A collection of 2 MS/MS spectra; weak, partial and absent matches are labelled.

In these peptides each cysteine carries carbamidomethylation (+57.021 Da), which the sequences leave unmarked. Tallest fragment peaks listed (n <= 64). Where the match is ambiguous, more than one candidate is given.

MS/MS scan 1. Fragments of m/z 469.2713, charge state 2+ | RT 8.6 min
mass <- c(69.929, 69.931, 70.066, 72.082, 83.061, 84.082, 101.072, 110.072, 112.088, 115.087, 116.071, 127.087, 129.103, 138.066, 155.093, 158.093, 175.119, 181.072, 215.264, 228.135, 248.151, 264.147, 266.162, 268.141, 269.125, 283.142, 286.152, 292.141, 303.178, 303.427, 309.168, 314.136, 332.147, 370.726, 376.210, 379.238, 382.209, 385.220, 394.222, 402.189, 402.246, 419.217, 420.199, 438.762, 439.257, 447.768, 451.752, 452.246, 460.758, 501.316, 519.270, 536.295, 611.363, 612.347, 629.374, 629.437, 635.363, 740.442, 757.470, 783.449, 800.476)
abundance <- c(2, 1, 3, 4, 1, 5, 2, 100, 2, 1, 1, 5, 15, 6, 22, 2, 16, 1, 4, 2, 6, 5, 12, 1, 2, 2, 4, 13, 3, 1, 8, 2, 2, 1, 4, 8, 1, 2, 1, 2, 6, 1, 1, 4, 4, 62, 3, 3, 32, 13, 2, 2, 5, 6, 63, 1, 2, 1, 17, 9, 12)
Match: HK(carb)QVVQR
Estimated probability: 0.60
Also possible: (carb)-HKQVVQR [0.25]; another sequence or form [0.15]
The doubt is over which residue is modified.
Fragment annotation, assuming the first: 175.119 (y1), 303.178 (y2), 402.246 (y3), 501.316 (y4), 629.374 (y5), 800.476 (y6), 309.168 (b2), 536.295 (b4), 635.363 (b5), 158.093 (y1-NH3), 286.152 (y2-NH3), 385.220 (y3-NH3), 612.347 (y5-NH3), 783.449 (y6-NH3), 292.141 (b2-NH3), 419.217 (b3-H2O), 420.199 (b3-NH3), 519.270 (b4-NH3), 460.758 (prec-NH3++), 228.135 (internal QV), 72.082 (immonium V), 101.072 (immonium Q), 110.072 (immonium H), 112.088 (immonium R-NH3)

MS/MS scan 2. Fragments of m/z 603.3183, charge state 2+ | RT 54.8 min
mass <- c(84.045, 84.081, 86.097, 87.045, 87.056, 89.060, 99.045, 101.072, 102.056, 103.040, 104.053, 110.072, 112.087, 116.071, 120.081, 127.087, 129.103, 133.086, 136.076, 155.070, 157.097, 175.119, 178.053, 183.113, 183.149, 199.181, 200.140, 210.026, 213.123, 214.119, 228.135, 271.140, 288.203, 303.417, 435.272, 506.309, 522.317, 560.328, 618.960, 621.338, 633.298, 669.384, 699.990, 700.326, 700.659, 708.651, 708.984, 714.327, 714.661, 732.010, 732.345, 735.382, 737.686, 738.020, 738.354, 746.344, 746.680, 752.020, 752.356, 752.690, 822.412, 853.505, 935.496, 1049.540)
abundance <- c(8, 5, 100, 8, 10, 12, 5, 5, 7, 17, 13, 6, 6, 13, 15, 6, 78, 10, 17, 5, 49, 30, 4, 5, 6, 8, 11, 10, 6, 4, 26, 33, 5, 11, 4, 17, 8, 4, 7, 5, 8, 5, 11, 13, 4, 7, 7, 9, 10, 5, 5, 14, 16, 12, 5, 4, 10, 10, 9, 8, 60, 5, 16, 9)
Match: (carb)-LNISNDAFIR
Estimated probability: 0.90
Error: +1.7 ppm | Matched intensity: 58% | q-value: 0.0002
Fragment annotation: 175.119 (y1), 288.203 (y2), 435.272 (y3), 506.309 (y4), 621.338 (y5), 735.382 (y6), 822.412 (y7), 935.496 (y8), 1049.540 (y9), 157.097 (b1), 271.140 (b2), 700.326 (b6), 129.103 (a1), 200.140 (internal NI-CO), 228.135 (internal NI), 86.097 (immonium L/I), 87.056 (immonium N), 112.087 (immonium R-NH3), 120.081 (immonium F)

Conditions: Sample: Candidatus Nitrospira inopinata. The enzyme used for digestion was trypsin. Run on Q Exactive HF, fragmented with HCD.